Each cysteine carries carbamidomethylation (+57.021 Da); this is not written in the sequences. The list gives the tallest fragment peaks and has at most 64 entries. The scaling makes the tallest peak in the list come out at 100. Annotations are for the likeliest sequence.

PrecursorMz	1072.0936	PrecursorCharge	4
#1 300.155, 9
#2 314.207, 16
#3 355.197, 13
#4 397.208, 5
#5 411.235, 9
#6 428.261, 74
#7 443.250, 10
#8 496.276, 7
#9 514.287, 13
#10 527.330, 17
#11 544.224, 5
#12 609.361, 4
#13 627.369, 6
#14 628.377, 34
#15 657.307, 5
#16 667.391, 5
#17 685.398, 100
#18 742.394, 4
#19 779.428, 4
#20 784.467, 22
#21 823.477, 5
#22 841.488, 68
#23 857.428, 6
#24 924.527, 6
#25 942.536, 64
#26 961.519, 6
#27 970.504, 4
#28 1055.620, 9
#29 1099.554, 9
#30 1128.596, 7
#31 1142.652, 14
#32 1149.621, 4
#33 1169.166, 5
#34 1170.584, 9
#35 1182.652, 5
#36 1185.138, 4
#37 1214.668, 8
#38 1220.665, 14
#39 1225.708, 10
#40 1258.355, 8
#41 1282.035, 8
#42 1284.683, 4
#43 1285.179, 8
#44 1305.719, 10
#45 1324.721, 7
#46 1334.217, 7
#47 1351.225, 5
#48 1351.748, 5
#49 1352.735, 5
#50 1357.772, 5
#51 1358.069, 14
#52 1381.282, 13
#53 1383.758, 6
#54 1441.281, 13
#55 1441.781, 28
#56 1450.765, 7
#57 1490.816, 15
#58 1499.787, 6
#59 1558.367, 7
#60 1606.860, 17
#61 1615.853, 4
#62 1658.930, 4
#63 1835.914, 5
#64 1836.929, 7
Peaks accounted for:
428.261,y4
527.330,y5 +V
628.377,y6 +T
685.398,y7 +G
784.467,y8 +V
841.488,y9 +G
942.536,y10 +T
1055.620,y11 +I
1142.652,y12 +S
1305.719,y13 +Y
1169.166,y22++
1225.708,y23++ +L
1381.282,y26++ +PVD
1558.367,y29++ +PEK
1324.721,y37+++
314.207,b3 +TLV
443.250,b4 +E
514.287,b5 +A
627.369,b6 +L
742.394,b7 +D
857.428,b8 +D
970.504,b9 +L
1099.554,b10 +E
1170.584,b11 +A
1835.914,b17
1214.668,b22++
1383.758,b25++ +PIQ
1441.281,b26++ +D
1490.816,b27++ +V
1615.853,b29++ +YS
411.235,y4-NH3
667.391,y7-H2O
823.477,y9-H2O
924.527,y10-H2O
496.276,b5-H2O
609.361,b6-H2O
1149.621,b21-NH3++
1606.860,b29-H2O++
300.155,int. VEA
355.197,int. PEK
1441.781,b26++ M+1
1836.929,b17 M+1
Peptide call: TLVEALDDLEAPEKPVDLPLRIPIQDVYSITGVGTVPVGR (prob. 0.99)
Chemical formula: C193H318N48O61 | Mass error: +4.6 ppm | Intensity explained: 83% | Cleavages seen: 25 of 39 | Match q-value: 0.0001 | Species: Methanothermobacter thermautotrophicus | Neutral mass: 4284.345 Da | Residues whose order the peaks leave open: T1-V3, P12-K14, P15-D17, P19-I22, P23-Q25, P37-R40

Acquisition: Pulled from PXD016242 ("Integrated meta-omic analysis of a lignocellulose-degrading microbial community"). Proteins were subjected to digestion with trypsin. MS/MS on Q Exactive, fragmentation by HCD.